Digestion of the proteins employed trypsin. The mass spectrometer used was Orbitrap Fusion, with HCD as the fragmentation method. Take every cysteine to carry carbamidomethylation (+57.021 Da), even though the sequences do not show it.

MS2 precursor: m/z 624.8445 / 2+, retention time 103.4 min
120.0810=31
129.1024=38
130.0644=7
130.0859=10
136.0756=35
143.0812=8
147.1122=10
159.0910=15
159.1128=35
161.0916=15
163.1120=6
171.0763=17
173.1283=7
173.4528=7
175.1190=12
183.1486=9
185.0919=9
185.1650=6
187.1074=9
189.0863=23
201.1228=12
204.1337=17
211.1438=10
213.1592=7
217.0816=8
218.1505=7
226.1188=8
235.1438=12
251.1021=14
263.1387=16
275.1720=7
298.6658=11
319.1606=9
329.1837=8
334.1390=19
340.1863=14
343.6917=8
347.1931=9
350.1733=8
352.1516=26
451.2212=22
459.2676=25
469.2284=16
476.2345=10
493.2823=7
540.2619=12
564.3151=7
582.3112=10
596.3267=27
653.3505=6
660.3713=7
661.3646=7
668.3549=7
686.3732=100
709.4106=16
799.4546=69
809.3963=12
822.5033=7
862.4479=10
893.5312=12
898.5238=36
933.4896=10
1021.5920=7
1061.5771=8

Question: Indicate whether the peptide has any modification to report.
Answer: No.

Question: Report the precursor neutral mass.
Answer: In daltons, 1247.674, from (m/z − 1.00728) × 2.

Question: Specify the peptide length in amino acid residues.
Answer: The peptide has 11 residues.

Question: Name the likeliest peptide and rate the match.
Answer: ISKFSPIEEAK, probability 0.99

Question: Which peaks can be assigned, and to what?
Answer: 147.1122 = y1, 218.1505 = y2, 347.1931 = y3, 476.2345 = y4, 686.3732 = y6, 343.6917 = y6^2+, 201.1228 = b2, 660.3713 = b6, 129.1024 = y1-H2O, 130.0859 = y1-NH3, 329.1837 = y3-H2O, 668.3549 = y6-H2O, 173.1283 = a2, 340.1863 = internal PIE, 469.2284 = internal PIEE, 120.0810 = imm F

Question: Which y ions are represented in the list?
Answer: y1, y2, y3, y4 and y6.

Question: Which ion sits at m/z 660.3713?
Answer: m/z 660.3713 is assigned as b6, that is, the first 6 residues (ISKFSP), charge 1+.

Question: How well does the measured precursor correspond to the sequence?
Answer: The error is -1.4 ppm relative to the theoretical m/z of 624.8454.